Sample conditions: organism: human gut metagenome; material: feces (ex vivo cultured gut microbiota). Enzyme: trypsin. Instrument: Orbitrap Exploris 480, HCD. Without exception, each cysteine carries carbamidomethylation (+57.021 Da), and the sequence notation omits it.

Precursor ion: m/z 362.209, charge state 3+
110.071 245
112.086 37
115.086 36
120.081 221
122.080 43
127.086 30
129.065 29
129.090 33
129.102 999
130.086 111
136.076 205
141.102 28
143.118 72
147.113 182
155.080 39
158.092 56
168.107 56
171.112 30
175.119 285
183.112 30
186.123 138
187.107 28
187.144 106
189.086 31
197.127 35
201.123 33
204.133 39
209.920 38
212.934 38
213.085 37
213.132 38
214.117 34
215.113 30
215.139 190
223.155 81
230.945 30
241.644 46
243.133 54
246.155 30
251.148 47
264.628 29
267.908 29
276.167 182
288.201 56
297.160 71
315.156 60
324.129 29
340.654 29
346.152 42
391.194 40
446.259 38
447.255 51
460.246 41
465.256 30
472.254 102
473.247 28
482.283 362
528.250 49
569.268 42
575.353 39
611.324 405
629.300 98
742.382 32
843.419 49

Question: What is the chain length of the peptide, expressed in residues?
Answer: 9 residues.

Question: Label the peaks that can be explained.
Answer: [(175.119, "y1"), (276.167, "y2"), (391.194, "y3"), (528.250, "y4"), (264.628, "y4 2+"), (629.300, "y5"), (315.156, "y5 2+"), (742.382, "y6"), (843.419, "y7"), (158.092, "y1-NH3"), (110.071, "imm. H"), (112.086, "imm. R-NH3")]

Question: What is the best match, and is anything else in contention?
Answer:
  IKTLTHDTR (prob. 98%)